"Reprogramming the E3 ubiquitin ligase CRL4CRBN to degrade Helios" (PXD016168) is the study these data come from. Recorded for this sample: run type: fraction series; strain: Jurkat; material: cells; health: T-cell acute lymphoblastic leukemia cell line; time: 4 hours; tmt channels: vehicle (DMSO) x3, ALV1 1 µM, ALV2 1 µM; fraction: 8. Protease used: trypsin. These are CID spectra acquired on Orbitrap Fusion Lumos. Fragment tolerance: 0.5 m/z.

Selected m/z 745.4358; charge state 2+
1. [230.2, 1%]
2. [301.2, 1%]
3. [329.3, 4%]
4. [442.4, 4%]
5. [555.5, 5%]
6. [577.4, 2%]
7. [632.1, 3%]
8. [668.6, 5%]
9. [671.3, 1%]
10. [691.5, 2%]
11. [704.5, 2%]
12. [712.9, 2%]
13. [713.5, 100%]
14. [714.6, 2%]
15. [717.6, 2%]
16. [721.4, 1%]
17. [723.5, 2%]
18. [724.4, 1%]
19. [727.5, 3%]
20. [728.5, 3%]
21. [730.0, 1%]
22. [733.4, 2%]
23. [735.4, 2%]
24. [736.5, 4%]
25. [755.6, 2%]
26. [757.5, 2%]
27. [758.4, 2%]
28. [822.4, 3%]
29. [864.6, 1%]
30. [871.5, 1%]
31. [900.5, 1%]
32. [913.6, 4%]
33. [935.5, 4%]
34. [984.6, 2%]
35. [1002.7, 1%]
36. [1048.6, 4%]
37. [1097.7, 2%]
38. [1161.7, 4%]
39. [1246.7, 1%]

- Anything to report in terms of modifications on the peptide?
  Yes, record a TMT 6/10/11-plex tag on the N-terminus and oxidation on M10.

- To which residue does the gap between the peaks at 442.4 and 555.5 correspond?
  It works out to 113.1, which fits leucine or isoleucine (L/I) (residue mass 113.1).

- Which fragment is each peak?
  577.4,y5
822.4,y8
935.5,y9
1048.6,y10
1161.7,y11
329.3,b1
442.4,b2
555.5,b3
668.6,b4
755.6,b5
913.6,b7
727.5,a5
736.5,parent-H2O^2

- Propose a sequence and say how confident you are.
  [TMT6plex]-VILLSGTPAM[Oxidation]SR, probability 98%

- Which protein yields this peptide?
  SWI/SNF-related matrix-associated actin-dependent regulator of chromatin subfamily A-like protein 1 (SMARCAL1, Q9NZC9), residues 575 to 586.

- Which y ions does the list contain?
  y5, y8, y9, y10 and y11.

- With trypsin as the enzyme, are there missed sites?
  No missed sites.